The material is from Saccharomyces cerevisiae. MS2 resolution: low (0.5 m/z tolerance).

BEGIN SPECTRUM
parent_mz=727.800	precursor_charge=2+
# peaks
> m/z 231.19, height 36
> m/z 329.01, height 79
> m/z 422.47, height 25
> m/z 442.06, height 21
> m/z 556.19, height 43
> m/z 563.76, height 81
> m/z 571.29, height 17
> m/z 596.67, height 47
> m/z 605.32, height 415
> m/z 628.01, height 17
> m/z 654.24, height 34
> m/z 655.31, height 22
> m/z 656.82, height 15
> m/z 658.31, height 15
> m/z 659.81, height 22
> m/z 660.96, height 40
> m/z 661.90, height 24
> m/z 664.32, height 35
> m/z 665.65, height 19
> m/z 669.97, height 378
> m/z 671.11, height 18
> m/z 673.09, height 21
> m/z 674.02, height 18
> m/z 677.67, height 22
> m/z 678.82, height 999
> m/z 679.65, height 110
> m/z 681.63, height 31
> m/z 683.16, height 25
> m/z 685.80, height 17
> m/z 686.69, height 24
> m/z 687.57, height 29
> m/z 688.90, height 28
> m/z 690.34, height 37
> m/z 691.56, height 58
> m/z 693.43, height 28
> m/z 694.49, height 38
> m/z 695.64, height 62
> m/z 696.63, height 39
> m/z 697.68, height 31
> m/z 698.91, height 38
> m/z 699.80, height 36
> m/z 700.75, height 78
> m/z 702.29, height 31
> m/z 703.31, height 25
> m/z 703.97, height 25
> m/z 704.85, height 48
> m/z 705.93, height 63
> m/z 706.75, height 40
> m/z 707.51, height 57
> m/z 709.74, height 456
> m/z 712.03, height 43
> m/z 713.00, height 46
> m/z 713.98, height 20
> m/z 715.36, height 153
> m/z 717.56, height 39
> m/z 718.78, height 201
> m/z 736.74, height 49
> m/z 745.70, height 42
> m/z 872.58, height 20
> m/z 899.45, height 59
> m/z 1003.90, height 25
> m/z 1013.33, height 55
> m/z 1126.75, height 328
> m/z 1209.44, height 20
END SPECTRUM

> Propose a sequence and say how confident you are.
- [TMT6plex]-FYDDENLT[Phospho]E	secure, 99%

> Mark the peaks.
678.82 -> precursor-H3PO4++ | 605.32 -> b8-H3PO4++ | 1126.75 -> b7+ | 718.78 -> precursor-H2O++ | 329.01 -> y2+ | 899.45 -> b5+ | 1013.33 -> b6+ | 556.19 -> y4+ | 231.19 -> y2-H3PO4+ | 702.29 -> y6-H3PO4+ | 442.06 -> y3+ | 1209.44 -> b8-H3PO4+

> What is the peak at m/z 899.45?
Assignment for m/z 899.45: b5+, i.e. the first 5 residues (FYDDE), charge 1+.